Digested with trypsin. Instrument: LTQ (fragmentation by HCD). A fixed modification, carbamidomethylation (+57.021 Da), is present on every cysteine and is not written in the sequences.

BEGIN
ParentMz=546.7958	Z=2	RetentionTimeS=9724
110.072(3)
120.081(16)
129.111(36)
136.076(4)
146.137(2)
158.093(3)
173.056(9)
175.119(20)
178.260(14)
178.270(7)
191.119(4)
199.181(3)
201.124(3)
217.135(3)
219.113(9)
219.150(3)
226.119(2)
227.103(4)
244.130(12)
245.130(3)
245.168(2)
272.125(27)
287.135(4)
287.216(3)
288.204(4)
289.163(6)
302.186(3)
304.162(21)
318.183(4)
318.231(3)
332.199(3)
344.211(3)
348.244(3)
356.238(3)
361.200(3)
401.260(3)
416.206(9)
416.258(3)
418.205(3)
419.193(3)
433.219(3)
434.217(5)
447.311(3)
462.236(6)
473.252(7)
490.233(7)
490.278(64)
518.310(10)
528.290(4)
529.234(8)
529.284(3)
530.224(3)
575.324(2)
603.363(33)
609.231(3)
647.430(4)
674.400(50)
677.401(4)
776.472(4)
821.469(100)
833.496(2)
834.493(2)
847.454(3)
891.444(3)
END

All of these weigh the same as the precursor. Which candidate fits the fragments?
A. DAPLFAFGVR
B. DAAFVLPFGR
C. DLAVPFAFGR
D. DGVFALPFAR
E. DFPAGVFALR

Answer: D
A count of matched b and y ions gives 1 for A, 1 for B, 1 for C, 10 for D and 2 for E.

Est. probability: 99%
Fragment assignments: 120.081 (immonium F); 158.093 (y(1)-NH3); 173.056 (b(2)); 175.119 (y(1)); 191.119 (internal-FA-CO); 217.135 (internal-PF-CO); 219.113 (internal-FA); 244.130 (a(3)); 245.130 (internal-PF); 272.125 (b(3)); 302.186 (y(5)++); 318.183 (internal-VFA); 332.199 (internal-FAL); 419.193 (b(4)); 462.236 (a(5)); 473.252 (y(4)-NH3); 490.233 (b(5)); 490.278 (y(4)); 603.363 (y(5)); 674.400 (y(6)); 821.469 (y(7))